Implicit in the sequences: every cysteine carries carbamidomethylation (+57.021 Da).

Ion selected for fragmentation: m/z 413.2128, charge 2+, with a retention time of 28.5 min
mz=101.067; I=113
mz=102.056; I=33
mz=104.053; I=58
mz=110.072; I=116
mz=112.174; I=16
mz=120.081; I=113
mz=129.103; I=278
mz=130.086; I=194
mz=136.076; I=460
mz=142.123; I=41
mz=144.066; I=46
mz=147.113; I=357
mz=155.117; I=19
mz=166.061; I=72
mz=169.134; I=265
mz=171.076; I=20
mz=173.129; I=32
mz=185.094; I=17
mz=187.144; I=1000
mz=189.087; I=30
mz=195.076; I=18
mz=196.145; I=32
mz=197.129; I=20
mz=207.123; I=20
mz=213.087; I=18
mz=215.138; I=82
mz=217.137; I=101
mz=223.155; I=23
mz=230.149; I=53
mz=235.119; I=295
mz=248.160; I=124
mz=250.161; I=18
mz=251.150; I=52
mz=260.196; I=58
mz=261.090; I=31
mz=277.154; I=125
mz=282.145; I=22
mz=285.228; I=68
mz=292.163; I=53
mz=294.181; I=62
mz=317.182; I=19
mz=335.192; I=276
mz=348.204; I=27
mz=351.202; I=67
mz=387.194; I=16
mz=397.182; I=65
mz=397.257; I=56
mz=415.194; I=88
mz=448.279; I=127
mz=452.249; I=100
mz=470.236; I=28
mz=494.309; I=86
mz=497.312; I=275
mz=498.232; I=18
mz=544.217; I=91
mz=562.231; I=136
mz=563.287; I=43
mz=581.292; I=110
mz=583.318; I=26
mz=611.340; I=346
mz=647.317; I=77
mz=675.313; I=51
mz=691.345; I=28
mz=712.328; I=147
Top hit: IMETGFK
Confidence: 99%
Theoretical neutral mass: 824.4102 Da; Precursor error: +1.0 ppm; Bonds covered: 6 of 6; Protein match: Peptidase S9 prolyl oligopeptidase active sitedomain-containing protein (TPE_2272, S6A4T1); Measured neutral mass: 824.411 Da
Labelled peaks:
ion	m/z
y_1	147.113
y_2	294.181
y_3	351.202
y_4	452.249
y_5	581.292
y_6	712.328
y_1-H2O	129.103
y_1-NH3	130.086
y_2-NH3	277.154
y_5-H2O	563.287
y_5-H2O 2+	282.145
a_2	217.137
imm E	102.056
imm M	104.053
imm F	120.081

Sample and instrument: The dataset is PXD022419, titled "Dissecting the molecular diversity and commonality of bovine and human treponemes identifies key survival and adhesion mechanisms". Sample conditions: organism: Treponema pedis; material: cell pellet. Digestion of the proteins employed trypsin. Analysis was carried out on Q Exactive.